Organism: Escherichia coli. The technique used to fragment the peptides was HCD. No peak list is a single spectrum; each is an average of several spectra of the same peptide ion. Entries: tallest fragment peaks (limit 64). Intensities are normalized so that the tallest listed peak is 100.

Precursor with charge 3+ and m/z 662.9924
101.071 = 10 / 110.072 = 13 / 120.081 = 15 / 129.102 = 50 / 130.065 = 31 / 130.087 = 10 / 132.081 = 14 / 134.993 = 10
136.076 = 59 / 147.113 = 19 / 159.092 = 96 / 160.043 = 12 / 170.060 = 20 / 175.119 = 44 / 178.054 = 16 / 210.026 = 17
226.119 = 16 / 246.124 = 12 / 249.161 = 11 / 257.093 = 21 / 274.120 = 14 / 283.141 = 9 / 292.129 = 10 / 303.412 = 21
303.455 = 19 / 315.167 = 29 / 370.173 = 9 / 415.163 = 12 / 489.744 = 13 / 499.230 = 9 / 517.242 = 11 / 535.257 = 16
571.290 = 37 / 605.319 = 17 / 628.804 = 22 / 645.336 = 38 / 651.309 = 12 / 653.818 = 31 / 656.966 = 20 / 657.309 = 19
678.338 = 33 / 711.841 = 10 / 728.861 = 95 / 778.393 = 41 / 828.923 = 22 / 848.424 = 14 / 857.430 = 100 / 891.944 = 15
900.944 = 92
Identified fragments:
- Q immonium, 101.071
- H immonium, 110.072
- W immonium, 159.092
- y1, 175.119
- a2, 246.124
- b2, 274.120
- y9^2, 571.290
- y10^2, 628.804
- y11^2, 678.338
- y12^2, 728.861
- y13^2, 778.393
- y14^2, 828.923
- y15-H2O^2, 848.424
- y15^2, 857.430
- y16-H2O^2, 891.944
- y16^2, 900.944
Peptide: WSGTVTVDTTVQEHRDR 0.99
Theoretical neutral mass: 1985.9555 Da
Bond coverage: 9 of 16